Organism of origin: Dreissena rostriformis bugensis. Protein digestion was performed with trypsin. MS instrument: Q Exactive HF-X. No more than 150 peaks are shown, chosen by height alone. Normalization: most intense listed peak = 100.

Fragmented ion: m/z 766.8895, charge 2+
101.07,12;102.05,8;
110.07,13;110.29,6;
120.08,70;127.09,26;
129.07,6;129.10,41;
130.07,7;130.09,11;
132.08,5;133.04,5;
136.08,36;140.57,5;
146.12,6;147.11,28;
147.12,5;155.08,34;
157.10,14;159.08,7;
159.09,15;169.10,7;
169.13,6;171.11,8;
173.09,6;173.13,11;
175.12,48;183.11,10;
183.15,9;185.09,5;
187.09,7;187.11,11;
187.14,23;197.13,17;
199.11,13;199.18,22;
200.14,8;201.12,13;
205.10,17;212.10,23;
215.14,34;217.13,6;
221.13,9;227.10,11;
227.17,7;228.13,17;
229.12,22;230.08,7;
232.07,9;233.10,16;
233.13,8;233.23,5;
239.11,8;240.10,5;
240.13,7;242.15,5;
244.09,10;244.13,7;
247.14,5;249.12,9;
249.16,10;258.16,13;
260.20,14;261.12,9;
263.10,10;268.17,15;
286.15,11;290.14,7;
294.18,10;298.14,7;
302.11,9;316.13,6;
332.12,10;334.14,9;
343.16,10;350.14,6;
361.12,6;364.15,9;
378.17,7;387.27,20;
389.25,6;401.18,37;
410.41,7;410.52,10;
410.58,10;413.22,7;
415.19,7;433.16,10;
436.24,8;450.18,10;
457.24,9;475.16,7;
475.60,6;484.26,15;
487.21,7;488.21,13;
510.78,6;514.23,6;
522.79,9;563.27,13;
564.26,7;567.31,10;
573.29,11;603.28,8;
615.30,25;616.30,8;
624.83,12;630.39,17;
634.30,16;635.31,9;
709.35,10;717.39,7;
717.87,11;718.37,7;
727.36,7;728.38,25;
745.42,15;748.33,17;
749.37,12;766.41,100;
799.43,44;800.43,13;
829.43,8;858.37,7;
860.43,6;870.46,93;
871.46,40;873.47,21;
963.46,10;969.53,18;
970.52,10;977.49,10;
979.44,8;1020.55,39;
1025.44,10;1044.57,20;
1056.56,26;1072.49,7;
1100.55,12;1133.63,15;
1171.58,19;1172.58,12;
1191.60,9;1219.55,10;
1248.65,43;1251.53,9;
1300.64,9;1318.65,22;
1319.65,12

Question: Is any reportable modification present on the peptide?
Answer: No, there is none to report.

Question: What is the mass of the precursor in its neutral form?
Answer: From (m/z − 1.00728) × 2 we get 1531.764 Da.

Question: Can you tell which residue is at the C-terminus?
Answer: The residue is arginine (R).

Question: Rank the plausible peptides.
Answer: ITFDSVAAIMATHR (prob. 90%)

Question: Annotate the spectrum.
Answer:
| m/z | ion |
|---|---|
| 110.07 | immonium H |
| 120.08 | immonium F |
| 175.12 | y1 |
| 187.14 | a2 |
| 197.13 | b2-H2O |
| 215.14 | b2 |
| 242.15 | VAA internal |
| 364.15 | TFD internal |
| 413.22 | y3 |
| 484.26 | y4 |
| 564.26 | b5 |
| 615.30 | y5 |
| 616.30 | y5 13C |
| 728.38 | y6 |
| 799.43 | y7 |
| 800.43 | y7 13C |
| 870.46 | y8 |
| 871.46 | y8 13C |
| 969.53 | y9 |
| 1056.56 | y10 |
| 1171.58 | y11 |
| 1172.58 | y11 13C |
| 1300.64 | y12-H2O |
| 1318.65 | y12 |
| 1319.65 | y12 13C |

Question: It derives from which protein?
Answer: Eukaryotic translation initiation factor 3 subunit K (DPMN_090317, A0A9D4QY44, Dreissena polymorpha), residues 203 to 216.